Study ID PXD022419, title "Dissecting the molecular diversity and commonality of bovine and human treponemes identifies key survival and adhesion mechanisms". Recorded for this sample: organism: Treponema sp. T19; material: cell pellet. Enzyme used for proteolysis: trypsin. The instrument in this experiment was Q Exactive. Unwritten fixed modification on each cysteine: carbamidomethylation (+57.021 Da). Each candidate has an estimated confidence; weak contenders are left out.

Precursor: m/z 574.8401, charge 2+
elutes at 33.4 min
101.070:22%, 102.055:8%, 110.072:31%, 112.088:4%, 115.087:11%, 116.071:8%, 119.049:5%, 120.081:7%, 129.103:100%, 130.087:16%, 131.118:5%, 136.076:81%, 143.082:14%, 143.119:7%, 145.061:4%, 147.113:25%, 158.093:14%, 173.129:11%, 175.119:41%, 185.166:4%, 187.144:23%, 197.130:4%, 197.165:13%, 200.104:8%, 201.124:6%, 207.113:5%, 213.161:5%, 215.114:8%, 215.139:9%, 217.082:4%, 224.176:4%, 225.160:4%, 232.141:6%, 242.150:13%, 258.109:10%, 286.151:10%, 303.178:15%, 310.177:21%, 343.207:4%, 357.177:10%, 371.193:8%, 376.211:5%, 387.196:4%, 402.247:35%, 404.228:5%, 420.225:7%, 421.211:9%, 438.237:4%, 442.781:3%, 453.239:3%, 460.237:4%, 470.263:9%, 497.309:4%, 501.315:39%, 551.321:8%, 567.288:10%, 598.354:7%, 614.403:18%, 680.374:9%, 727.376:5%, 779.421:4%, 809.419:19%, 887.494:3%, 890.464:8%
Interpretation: KLQEVLQYK
Confidence: firm
Formula: C53H89N13O15 | Precursor mass error: +4.8 ppm | Matched intensity: 42% | Residues whose order the peaks leave open: K1-V5
Peak assignments: 101.070 Imm-Q, 102.055 Imm-E, 129.103 y1-H2O, 130.087 y1-NH3, 136.076 Imm-Y, 147.113 y1, 224.176 b2-H2O, 225.160 b2-NH3, 310.177 y2, 357.177 int(QEV), 371.193 int(LQE), 420.225 y3-H2O, 421.211 y3-NH3, 438.237 y3, 470.263 int(LQEV), 551.321 y4, 598.354 b5, 890.464 y7-NH3